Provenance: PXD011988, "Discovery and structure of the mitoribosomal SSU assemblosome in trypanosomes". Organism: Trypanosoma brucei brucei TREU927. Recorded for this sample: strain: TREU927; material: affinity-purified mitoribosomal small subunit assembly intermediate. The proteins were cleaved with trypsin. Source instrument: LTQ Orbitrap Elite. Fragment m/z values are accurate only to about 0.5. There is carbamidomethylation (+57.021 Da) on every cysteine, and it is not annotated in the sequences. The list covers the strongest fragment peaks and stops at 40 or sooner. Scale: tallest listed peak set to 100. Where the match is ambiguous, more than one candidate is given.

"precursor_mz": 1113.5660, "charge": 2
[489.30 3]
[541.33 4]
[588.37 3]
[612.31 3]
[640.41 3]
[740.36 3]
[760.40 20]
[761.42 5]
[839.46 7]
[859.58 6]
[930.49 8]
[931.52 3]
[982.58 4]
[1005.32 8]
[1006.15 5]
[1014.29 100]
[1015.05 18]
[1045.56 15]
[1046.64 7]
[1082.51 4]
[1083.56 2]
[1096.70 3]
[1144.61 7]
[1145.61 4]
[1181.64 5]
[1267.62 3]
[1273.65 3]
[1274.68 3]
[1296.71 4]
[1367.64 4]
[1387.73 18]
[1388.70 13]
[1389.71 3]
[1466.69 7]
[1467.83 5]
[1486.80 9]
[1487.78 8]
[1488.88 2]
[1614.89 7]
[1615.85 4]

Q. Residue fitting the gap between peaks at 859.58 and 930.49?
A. Observed difference: 70.91. Matching residue: alanine (A). Residue mass: 71.04.

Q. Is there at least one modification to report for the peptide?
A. Negative.

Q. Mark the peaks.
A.
* 489.30 = y5
* 588.37 = y6
* 760.40 = y8
* 859.58 = y9
* 930.49 = y10
* 1045.56 = y11
* 1144.61 = y12
* 1273.65 = y13
* 1387.73 = y14
* 1486.80 = y15
* 1614.89 = y16
* 1014.29 = y20^2
* 612.31 = b6
* 740.36 = b7
* 839.46 = b8
* 1082.51 = b10
* 1181.64 = b11
* 1296.71 = b12
* 1367.64 = b13
* 1466.69 = b14
* 761.42 = y8 isotope
* 931.52 = y10 isotope
* 1046.64 = y11 isotope
* 1083.56 = b10 isotope
* 1145.61 = y12 isotope
* 1274.68 = y13 isotope
* 1388.70 = y14 isotope
* 1467.83 = b14 isotope
* 1487.78 = y15 isotope
* 1615.85 = y16 isotope

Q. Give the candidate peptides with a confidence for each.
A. AQPSDLQVNEVDAVGDVAALSK, 99%

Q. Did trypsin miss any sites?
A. Missed sites: 0.

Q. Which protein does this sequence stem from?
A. TRUD domain-containing protein (Tb11.02.3800, Q385G9), residues 67 to 88.

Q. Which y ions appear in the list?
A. y5, y6, y8, y9, y10, y11, y12, y13, y14, y15, y16 and y20.